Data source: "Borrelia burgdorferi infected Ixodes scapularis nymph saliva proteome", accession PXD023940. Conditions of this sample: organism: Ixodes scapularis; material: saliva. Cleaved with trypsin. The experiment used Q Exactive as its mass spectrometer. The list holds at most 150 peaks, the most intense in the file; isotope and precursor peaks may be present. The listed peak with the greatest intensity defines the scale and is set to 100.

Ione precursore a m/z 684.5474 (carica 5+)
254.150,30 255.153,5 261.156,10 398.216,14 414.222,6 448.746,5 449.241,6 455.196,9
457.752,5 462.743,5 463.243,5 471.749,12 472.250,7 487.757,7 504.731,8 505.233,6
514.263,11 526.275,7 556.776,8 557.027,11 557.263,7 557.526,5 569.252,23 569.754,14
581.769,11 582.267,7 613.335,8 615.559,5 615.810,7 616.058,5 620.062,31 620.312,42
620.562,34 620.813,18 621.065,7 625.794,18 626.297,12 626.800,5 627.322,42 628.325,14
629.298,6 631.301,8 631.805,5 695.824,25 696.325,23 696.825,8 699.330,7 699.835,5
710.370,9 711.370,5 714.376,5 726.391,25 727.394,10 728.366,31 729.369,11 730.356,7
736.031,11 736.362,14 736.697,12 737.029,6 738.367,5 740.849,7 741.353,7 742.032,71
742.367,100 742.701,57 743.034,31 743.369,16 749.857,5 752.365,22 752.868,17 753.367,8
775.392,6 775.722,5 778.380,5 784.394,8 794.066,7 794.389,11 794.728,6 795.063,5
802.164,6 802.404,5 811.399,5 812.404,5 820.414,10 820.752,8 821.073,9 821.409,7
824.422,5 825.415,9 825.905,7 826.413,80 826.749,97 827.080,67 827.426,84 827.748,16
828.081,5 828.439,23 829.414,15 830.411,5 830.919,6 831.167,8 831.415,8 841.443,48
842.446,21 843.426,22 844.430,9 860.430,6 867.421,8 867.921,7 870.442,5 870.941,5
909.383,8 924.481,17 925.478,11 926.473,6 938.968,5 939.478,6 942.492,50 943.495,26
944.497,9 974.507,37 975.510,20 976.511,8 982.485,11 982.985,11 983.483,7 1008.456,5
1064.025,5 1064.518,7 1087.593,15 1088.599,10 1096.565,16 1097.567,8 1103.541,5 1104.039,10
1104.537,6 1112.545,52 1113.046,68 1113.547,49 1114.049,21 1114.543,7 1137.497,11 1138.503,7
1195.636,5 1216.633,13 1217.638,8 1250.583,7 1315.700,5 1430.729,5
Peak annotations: 261.156 y2+ +NK | 398.216 y3+ +H | 526.275 y4+ +Q | 627.322 y5+ +T | 726.391 y6+ +V | 414.222 y7++ +T | 974.507 y8+ +F | 487.757 y8++ | 1087.593 y9+ +L | 1216.633 y10+ +E | 1315.700 y11+ +V | 1430.729 y12+ +D | 784.394 y13++ +H | 870.442 y15++ +TA | 938.968 y16++ +H | 982.485 y17++ +S | 1064.025 y18++ +Y | 1112.545 y19++ +P | 742.032 y19+++ | 794.066 y21+++ +GV | 826.413 y22+++ +P | 514.263 b5+ | 613.335 b6+ +V | 841.443 b8+ +DL | 942.492 b9+ +T | 471.749 b9++ | 1096.565 b11+ +PG | 1195.636 b12+ +V | 775.392 y13-H2O++ | 811.399 y14-NH3++ | 1103.541 y19-H2O++ | 1104.039 y19-NH3++ | 824.422 b8-NH3+ | 924.481 b9-H2O+ | 462.743 b9-H2O++ | 831.415 b16-H2O++ | 254.150 PGV internal | 449.241 FTVT internal | 255.153 PGV internal isotope | 463.243 b9-H2O++ isotope | 472.250 b9++ isotope | 628.325 y5+ isotope | 727.394 y6+ isotope | 742.367 y19+++ isotope | 742.701 y19+++ 2nd isotope | 743.034 y19+++ 3rd isotope | 826.749 y22+++ isotope | 827.080 y22+++ 2nd isotope | 842.446 b8+ isotope | 870.941 y15++ isotope | 925.478 b9-H2O+ isotope | 926.473 b9-H2O+ 2nd isotope | 939.478 y16++ isotope | 943.495 b9+ isotope | 944.497 b9+ 2nd isotope | 975.510 y8+ isotope | 976.511 y8+ 2nd isotope | 982.985 y17++ isotope | 983.483 y17++ 2nd isotope | 1064.518 y18++ isotope | 1088.599 y9+ isotope | 1097.567 b11+ isotope | 1104.537 y19-NH3++ isotope | 1113.046 y19++ isotope | 1113.547 y19++ 2nd isotope | 1114.049 y19++ 3rd isotope | 1217.638 y10+ isotope
Potential peptides:
1) VDGNKVDLTPGVPYSHTAHDVELFTVTQHNK (99%)
Mods: none
Elemental formula: C151H232N42O49
Theoretical neutral mass: 3417.6953 Da
Protein match: Putative vitellogenin-2 (A0A4D5RGL4)
Species: Ixodes scapularis
Neutral mass: 3417.701 Da
Order taken from the database: V1-K5, D7-L8, T17-A18, N30-K31